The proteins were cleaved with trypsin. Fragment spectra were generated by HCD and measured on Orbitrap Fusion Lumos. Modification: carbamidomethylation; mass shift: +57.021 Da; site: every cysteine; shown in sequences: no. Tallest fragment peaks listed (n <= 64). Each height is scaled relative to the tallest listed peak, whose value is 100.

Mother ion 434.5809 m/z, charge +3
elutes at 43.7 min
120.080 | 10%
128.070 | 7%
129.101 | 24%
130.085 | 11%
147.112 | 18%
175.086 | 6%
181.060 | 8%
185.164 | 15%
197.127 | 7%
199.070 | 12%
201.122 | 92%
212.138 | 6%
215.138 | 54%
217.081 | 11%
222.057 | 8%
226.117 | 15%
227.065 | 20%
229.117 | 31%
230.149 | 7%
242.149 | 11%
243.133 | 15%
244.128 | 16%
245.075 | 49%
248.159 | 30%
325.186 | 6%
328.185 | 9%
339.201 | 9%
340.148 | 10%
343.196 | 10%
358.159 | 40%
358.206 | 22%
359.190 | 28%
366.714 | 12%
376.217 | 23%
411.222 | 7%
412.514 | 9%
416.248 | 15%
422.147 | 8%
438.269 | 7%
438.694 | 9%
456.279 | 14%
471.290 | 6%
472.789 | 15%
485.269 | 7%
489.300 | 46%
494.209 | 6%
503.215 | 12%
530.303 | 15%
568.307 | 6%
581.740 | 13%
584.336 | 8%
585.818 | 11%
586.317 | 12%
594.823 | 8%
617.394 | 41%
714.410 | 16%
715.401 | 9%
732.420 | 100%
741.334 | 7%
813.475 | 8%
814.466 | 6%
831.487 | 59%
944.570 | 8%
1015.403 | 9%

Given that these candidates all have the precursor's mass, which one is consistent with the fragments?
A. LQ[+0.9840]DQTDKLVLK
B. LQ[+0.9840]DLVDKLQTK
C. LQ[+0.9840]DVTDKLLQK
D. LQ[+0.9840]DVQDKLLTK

Result: B, LQ[+0.9840]DLVDKLQTK.

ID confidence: 99%
What each peak is: 147.112: y1, 248.159: y2, 376.217: y3, 489.300: y4, 617.394: y5, 732.420: y6, 366.714: y6++, 831.487: y7, 416.248: y7++, 944.570: y8, 472.789: y8++, 530.303: y9++, 594.823: y10++, 243.133: b2, 358.159: b3, 129.101: y1-H2O, 130.085: y1-NH3, 230.149: y2-H2O, 358.206: y3-H2O, 359.190: y3-NH3, 471.290: y4-H2O, 714.410: y6-H2O, 813.475: y7-H2O, 814.466: y7-NH3, 585.818: y10-H2O++, 340.148: b3-H2O, 215.138: a2, 201.122: int(DL-CO), 217.081: int(Q[+0.9840]D-CO), 229.117: int(DL), 242.149: int(LQ), 244.128: int(DK), 245.075: int(Q[+0.9840]D), 328.185: int(DLV), 343.196: int(VDK), 456.279: int(LVDK), 485.269: int(DKLQ), 586.317: y10-H2O++ isotope